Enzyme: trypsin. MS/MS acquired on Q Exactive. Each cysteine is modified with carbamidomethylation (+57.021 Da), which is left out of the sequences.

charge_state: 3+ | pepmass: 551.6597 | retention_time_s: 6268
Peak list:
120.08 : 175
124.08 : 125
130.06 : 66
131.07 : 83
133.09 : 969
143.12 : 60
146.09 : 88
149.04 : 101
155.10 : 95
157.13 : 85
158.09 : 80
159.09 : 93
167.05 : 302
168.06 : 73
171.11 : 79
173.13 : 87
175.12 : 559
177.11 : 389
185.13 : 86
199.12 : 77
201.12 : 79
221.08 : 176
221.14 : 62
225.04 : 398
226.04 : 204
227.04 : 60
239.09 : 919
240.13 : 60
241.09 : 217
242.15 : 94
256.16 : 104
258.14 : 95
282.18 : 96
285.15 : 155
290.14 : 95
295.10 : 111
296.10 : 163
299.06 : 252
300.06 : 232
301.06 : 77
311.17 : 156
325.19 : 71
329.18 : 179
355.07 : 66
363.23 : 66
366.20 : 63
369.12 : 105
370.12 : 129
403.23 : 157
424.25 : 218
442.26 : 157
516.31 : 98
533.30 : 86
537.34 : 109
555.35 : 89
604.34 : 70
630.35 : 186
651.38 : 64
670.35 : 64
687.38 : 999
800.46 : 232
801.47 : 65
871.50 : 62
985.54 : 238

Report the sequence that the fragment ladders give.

Since the precursor at m/z 551.6597 has charge 3+, its neutral mass is 1651.957 Da.

y fragments, read from the C-terminus, starting with one water and one proton (19.018):
y1 175.12: +156.10 = R
y2 290.14: +115.02 = D
y3 403.23: +113.09 = L/I
y4 516.31: +113.08 = L/I
y5 630.35: +114.04 = N
y6 687.38: +57.03 = G
y7 800.46: +113.08 = L/I
y8 871.50: +71.04 = A
y ion 985.54: +114.04 = maybe N, or G + G
Final y -> MH+: 667.42 = a gap, not read here

From the N-terminus, the b series, with one proton (1.007) as its origin:
b2 201.12: +200.11 = a gap that fits L/I + S, or T + V (order open)
b ion 442.26: +241.14 = a gap that fits L/I + Q (order open)
b ion 555.35: +113.09 = L/I

Given the precursor mass, the b ion at 555.35 and the y ion at 985.54 break bonds that are 113.08 apart: L/I

Sequence with mass gaps: <gap 200.11><gap 241.14>LL<gap 114.04>ALGNLLDR. Any L could be I.

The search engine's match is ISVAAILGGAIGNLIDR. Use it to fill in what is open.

- IS: calculated 200.116, observed 200.11
- VAA: calculated 241.143, observed 241.14
- GG: calculated 114.043, observed 114.04
Whole peptide: calculated 1651.962 Da, measured 1651.957.

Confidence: 0.99
Assignments: y1-NH3+ at 158.09, a2+ at 173.13, y1+ at 175.12, b2+ at 201.12, int(SVA-H2O) at 240.13, int(VAA) at 242.15, int(AAI) at 256.16, int(SVA) at 258.14, b3-H2O+ at 282.18, int(IGN) at 285.15, y2+ at 290.14, int(SVAA) at 329.18, y3+ at 403.23, b5-H2O+ at 424.25, b5+ at 442.26, y4+ at 516.31, b6-H2O+ at 537.34, b6+ at 555.35, y5+ at 630.35, y6-NH3+ at 670.35, y6+ at 687.38, y7+ at 800.46, y8+ at 871.50, y10+ at 985.54